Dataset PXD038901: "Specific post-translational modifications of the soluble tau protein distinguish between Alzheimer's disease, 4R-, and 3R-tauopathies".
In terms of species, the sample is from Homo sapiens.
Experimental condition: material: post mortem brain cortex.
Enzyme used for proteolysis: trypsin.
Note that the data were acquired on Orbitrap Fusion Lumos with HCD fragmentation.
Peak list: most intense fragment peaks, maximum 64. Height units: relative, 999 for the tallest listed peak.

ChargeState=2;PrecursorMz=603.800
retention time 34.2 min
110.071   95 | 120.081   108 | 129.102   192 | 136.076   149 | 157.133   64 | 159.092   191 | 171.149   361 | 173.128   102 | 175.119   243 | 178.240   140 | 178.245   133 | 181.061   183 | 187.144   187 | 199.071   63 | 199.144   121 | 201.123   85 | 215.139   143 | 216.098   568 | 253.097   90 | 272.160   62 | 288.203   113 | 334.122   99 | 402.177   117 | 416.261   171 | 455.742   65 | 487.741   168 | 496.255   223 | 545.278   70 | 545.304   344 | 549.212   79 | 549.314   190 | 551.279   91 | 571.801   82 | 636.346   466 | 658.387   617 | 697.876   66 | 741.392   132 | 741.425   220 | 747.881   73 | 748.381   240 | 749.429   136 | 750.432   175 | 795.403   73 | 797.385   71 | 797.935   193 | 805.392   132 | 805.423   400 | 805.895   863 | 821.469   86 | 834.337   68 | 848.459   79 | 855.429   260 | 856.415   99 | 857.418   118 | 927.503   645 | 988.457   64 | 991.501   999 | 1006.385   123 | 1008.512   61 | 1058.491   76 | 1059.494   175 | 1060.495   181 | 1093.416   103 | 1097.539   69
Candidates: {"SQWM(+15.99)LEQLR": "99%"}
Modifications: oxidation on M4
Backbone bonds with an ion: 7 of 8
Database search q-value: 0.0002
Source protein: Syntaxin-binding protein 6 (STXBP6, Q8NFX7)
Neutral mass: 1205.585 Da
Stretches of unproven order: S1-Q2
Annotation:
110.071   95 ? | 120.081   108 ? | 129.102   192 ? | 136.076   149 ? | 157.133   64 ? | 159.092   191 imm. W | 171.149   361 ? | 173.128   102 ? | 175.119   243 y1 | 178.240   140 ? | 178.245   133 ? | 181.061   183 ? | 187.144   187 ? | 199.071   63 b2-NH3 | 199.144   121 ? | 201.123   85 ? | 215.139   143 ? | 216.098   568 b2 | 253.097   90 ? | 272.160   62 ? | 288.203   113 y2 | 334.122   99 ? | 402.177   117 b3 | 416.261   171 y3 | 455.742   65 ? | 487.741   168 y7-NH3^2 | 496.255   223 y7^2 | 545.278   70 ? | 545.304   344 y4 | 549.212   79 b4 | 549.314   190 ? | 551.279   91 y8-H2O^2 | 571.801   82 precursor-CH4SO^2 | 636.346   466 ? | 658.387   617 y5 | 697.876   66 ? | 741.392   132 ? | 741.425   220 y6-CH4SO | 747.881   73 ? | 748.381   240 ? | 749.429   136 ? | 750.432   175 ? | 795.403   73 ? | 797.385   71 ? | 797.935   193 ? | 805.392   132 ? | 805.423   400 y6 | 805.895   863 ? | 821.469   86 ? | 834.337   68 ? | 848.459   79 ? | 855.429   260 ? | 856.415   99 ? | 857.418   118 ? | 927.503   645 y7-CH4SO | 988.457   64 ? | 991.501   999 y7 | 1006.385   123 ? | 1008.512   61 ? | 1058.491   76 ? | 1059.494   175 ? | 1060.495   181 ? | 1093.416   103 ? | 1097.539   69 ?
Probable second peptide in the scan: VVDEREQMAISGGFIR/3 at m/z 602.98, with 199.144 b2, 549.314 y5, 636.346 y6, 749.429 y7, 856.415 b7, 1058.491 b9